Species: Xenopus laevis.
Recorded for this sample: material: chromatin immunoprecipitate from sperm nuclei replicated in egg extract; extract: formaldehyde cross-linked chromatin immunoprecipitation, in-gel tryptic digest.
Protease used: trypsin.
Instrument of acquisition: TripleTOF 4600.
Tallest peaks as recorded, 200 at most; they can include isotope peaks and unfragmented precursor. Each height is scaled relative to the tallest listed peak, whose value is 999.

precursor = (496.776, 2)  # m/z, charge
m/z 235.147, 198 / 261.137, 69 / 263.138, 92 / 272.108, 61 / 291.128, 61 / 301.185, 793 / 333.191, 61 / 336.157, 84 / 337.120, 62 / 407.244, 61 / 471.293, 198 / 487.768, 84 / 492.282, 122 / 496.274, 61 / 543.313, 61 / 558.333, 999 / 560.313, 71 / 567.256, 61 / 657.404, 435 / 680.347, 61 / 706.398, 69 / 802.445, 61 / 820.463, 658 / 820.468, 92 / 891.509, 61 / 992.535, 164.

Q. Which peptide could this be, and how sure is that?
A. TAYVSGLPGK
Estimated probability: 99%

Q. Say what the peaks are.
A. 301.185 y3, 336.157 b3, 471.293 y5, 487.768 parent-H2O++, 558.333 y6, 657.404 y7, 802.445 y8-H2O, 820.463 y8, 891.509 y9